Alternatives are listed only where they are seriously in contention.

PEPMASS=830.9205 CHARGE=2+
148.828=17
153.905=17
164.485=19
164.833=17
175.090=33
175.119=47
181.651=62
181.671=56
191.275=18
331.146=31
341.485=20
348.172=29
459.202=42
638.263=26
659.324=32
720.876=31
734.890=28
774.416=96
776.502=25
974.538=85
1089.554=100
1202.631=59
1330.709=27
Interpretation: MAQQIDSLGPETSKR
Certainty: 0.90
Alternatives: none
Modifications: none
Elemental formula: C68H117N21O25S
Monoisotopic mass: 1659.8250 Da
Error: +0.9 ppm
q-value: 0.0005
Protein match: Polyribonucleotide nucleotidyltransferase (pnp, P9WI57)
Location: 392-406
Fragment matches:
148.828=17 none
153.905=17 none
164.485=19 none
164.833=17 none
175.090=33 a(2)
175.119=47 y(1)
181.651=62 none
181.671=56 none
191.275=18 none
331.146=31 b(3)
341.485=20 none
348.172=29 none
459.202=42 b(4)
638.263=26 none
659.324=32 none
720.876=31 y(13)-18(2+)
734.890=28 none
774.416=96 y(7)
776.502=25 none
974.538=85 y(9)
1089.554=100 y(10)
1202.631=59 y(11)
1330.709=27 y(12)

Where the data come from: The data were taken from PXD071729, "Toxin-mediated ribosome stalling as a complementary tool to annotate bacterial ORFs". Source organism: Mycobacterium tuberculosis H37Rv. The peptides result from digestion with trypsin. Data acquired on Orbitrap Eclipse.